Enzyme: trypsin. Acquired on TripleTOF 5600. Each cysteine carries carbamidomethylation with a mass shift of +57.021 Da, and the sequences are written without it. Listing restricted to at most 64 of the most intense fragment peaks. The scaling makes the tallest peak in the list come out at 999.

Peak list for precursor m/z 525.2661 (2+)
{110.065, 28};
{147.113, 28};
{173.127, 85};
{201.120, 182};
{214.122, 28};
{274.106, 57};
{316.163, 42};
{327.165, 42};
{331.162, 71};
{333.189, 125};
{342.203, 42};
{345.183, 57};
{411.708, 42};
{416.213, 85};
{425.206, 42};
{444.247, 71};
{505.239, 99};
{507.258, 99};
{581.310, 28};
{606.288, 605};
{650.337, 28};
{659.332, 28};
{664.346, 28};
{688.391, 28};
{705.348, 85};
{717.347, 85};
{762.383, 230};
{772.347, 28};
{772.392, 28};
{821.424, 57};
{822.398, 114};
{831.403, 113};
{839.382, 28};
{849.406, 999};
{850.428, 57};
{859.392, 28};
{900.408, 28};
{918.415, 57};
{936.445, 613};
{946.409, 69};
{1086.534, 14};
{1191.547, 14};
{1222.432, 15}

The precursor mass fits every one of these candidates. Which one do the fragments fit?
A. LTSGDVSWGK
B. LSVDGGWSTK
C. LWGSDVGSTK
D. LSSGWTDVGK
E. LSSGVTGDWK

Option E, LSSGVTGDWK.

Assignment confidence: 0.99
Fragment annotation: 147.113 = y1, 173.127 = a2, 201.120 = b2, 316.163 = y2-NH3, 327.165 = b4-H2O, 331.162 = internal-SSGV, 333.189 = y2, 345.183 = b4, 425.206 = y8++, 444.247 = b5, 505.239 = y4, 606.288 = y5, 705.348 = y6, 717.347 = b8, 762.383 = y7, 831.403 = y8-H2O, 849.406 = y8, 918.415 = y9-H2O, 936.445 = y9